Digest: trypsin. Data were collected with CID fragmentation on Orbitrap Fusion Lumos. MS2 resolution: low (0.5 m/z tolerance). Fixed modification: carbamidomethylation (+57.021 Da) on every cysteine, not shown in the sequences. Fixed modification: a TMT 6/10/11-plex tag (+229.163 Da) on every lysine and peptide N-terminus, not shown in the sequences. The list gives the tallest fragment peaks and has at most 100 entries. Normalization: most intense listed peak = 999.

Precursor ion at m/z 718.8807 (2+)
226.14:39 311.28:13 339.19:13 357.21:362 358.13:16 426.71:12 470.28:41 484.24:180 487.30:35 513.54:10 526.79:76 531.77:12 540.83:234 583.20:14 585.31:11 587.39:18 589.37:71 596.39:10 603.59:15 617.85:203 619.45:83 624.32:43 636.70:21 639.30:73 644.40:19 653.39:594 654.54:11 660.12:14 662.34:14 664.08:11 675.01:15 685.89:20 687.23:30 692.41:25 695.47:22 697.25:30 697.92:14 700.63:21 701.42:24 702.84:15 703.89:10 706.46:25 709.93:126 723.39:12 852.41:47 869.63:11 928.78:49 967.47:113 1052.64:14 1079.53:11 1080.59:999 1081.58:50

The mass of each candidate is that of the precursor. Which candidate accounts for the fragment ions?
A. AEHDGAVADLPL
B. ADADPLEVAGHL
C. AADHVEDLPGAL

C, peptide AADHVEDLPGAL.

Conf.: confident, 99%
Assignments: 357.21 y4+; 358.13 y4+ M+1; 470.28 y5+; 484.24 b7++; 487.30 b3+; 540.83 b8++; 589.37 b9++; 617.85 b10++; 624.32 b4+; 653.39 b11++; 695.47 a5+; 709.93 precursor-H2O++; 852.41 b6+; 967.47 b7+; 1080.59 b8+; 1081.58 b8+ M+1